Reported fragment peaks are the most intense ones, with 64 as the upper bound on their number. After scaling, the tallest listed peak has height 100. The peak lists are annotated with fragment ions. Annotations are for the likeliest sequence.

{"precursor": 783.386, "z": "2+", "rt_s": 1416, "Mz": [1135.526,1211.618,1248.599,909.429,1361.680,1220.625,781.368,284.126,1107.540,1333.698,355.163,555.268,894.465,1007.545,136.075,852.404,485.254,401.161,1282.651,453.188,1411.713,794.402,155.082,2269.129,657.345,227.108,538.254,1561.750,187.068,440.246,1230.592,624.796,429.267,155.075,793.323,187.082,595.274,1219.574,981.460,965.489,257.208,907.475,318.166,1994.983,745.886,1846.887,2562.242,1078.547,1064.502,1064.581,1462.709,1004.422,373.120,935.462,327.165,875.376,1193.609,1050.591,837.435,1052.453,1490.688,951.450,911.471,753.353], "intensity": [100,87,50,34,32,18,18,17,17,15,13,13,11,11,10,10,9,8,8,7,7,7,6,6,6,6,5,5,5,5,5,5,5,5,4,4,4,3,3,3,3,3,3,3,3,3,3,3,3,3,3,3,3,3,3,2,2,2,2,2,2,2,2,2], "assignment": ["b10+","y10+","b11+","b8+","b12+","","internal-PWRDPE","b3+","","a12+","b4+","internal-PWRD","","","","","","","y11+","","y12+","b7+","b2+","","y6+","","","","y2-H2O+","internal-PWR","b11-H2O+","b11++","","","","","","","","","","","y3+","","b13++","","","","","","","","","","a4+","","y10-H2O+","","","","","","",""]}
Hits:
1. GPEAPWRDPELLEG (secure, 99%)
Elemental formula: C70H104N18O23; Calculated mass: 1564.7522 Da; Cleavages seen: 9 of 13; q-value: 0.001; Protein match: Multiple inositol polyphosphate phosphatase 1 (MINPP1, Q9UNW1); Precursor neutral mass: 1564.757 Da; Residues whose order the peaks leave open: G1-P2, P5-R7, P9-E10

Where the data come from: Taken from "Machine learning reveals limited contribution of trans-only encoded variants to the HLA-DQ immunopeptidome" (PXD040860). The sample derives from Homo sapiens. Take into account that no protease digestion was applied to these peptides. Spectra from TripleTOF 5600.